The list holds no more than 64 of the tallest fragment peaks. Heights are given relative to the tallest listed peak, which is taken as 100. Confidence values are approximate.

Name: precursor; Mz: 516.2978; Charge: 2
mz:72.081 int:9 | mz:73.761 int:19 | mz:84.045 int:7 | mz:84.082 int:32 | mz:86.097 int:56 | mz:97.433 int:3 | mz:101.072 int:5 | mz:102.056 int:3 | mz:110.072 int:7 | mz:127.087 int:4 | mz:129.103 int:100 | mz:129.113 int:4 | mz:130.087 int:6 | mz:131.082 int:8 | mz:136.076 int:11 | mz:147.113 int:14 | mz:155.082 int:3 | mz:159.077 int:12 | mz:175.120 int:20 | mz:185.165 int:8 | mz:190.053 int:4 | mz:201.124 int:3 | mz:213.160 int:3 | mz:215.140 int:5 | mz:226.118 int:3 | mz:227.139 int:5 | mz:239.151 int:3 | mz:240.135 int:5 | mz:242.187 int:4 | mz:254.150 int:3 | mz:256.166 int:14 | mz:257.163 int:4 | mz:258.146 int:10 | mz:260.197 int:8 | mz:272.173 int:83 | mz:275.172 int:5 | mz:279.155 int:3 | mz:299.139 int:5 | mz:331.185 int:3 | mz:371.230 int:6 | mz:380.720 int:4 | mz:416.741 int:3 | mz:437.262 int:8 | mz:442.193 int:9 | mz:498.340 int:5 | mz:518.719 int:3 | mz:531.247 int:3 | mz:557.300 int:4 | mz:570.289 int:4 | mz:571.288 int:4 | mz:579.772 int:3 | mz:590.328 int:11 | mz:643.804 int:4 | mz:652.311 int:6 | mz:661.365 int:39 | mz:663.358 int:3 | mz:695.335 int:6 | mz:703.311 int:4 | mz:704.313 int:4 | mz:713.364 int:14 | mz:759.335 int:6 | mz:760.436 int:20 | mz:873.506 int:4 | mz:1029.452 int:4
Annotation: immonium L/I at 86.097 | y6 at 661.365 | immonium K-NH3 at 84.082 | y1 at 175.120 | y7 at 760.436 | b2 at 159.077 | y5 at 590.328 | internal-VAS at 258.146 | immonium V at 72.081 | y8(2+) at 437.262 | a2 at 131.082 | immonium E-H2O at 84.045 | b4 at 371.230 | internal-VAS-H2O at 240.135 | immonium R at 129.113 | y7(2+) at 380.720 | immonium E at 102.056 | y6(2+) at 331.185 | b3-H2O at 254.150
Candidate peptides:
- SALVASEAKR - 0.90
Mods: none
Calculated monoisotopic mass: 1030.5771 Da
Error: +3.8 ppm
Matched intensity: 38%
Bonds covered: 5 of 9
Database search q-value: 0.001
Protein: GIT ArfGAP 2 (Git2, E9PVA6)
Location: 435-444

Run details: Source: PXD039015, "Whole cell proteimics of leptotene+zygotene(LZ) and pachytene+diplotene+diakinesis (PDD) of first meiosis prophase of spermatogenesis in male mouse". In terms of species, the sample is from Mus musculus. The peptides come from proteins digested with trypsin. Spectra were acquired by HCD fragmentation; the instrument was Q Exactive Plus.